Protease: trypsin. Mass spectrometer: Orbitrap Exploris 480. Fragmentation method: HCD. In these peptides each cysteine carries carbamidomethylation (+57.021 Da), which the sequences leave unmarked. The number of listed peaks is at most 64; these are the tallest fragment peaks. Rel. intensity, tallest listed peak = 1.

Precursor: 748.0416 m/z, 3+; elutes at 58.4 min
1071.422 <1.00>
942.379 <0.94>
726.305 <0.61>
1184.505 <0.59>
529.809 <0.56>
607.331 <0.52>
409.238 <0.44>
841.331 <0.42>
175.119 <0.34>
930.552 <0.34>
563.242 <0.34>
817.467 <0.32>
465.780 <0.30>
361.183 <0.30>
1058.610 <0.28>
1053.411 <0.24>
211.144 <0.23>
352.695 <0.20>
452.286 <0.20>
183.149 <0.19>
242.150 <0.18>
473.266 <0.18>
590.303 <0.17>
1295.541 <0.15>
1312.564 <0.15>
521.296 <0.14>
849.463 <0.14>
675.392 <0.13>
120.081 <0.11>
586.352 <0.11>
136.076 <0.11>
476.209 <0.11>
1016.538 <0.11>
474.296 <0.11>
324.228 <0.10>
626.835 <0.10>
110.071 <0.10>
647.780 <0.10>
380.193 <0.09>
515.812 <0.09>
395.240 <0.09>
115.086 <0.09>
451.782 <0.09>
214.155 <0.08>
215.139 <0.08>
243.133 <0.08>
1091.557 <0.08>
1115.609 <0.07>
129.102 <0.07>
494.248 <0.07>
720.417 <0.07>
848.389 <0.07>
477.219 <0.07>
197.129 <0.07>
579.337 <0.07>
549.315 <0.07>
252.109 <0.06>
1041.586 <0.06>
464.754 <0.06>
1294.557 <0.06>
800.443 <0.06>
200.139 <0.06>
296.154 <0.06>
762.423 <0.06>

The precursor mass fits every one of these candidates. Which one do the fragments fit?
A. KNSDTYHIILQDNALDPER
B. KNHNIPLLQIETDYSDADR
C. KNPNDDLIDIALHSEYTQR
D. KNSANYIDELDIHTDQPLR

(B)

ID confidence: 0.99
Explained peaks: {"y1": 175.119, "y3": 361.183, "y4": 476.209, "y5": 563.242, "y6": 726.305, "y7": 841.331, "y8": 942.379, "y9": 1071.422, "y10": 1184.505, "y11": 1312.564, "b4": 494.248, "b5": 607.331, "b6 2+": 352.695, "b7": 817.467, "b7 2+": 409.238, "b8": 930.552, "b8 2+": 465.780, "b9": 1058.610, "b9 2+": 529.809, "b10 2+": 586.352, "y9-H2O": 1053.411, "y11-H2O": 1294.557, "y11-NH3": 1295.541, "y11-H2O 2+": 647.780, "b4-NH3": 477.219, "b5-NH3": 590.303, "b7-NH3": 800.443, "b9-NH3": 1041.586, "b9-NH3 2+": 521.296, "a5": 579.337, "int(IP-CO)": 183.149, "int(IP)": 211.144, "int(LQ-CO)": 214.155, "int(IE-CO)": 215.139, "int(LQ)": 242.150, "int(IE)": 243.133, "int(NH)": 252.109, "int(IPL)": 324.228, "int(PLLQ)": 452.286, "imm. H": 110.071, "imm. Y": 136.076}